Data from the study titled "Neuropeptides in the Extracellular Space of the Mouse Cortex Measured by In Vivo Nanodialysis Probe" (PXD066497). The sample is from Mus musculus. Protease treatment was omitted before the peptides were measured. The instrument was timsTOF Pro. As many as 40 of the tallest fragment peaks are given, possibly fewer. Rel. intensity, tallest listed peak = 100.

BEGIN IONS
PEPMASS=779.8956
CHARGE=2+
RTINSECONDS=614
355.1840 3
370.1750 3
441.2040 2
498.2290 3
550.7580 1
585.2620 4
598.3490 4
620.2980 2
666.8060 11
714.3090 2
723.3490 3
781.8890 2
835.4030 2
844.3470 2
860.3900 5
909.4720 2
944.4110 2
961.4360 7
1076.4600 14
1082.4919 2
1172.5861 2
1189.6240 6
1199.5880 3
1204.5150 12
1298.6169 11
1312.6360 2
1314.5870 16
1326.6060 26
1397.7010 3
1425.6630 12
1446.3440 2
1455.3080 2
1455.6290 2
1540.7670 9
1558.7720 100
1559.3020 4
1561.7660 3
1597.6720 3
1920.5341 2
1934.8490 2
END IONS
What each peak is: 370.1750 y3 +HVD, 441.2040 y4 +A, 498.2290 y5 +G, 585.2620 y6 +S, 860.3900 y8 +FQ, 961.4360 y9 +T, 1076.4600 y10 +D, 666.8060 y12²⁺ +QK, 723.3490 y13²⁺ +L, 598.3490 b5, 1189.6240 b11, 944.4110 y9-NH3, 1314.5870 y12-H2O, 1172.5861 b11-NH3, 1558.7720 p
Peptide: LLQKDTFQSGAHVD
Est. probability: 99%
Other contenders: none in contention
Bonds covered: 9 of 13 | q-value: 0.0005 | Protein match: Sepiapterin reductase (Spr, Q64105) | Species: Mus musculus | Observed mass: 1557.777 Da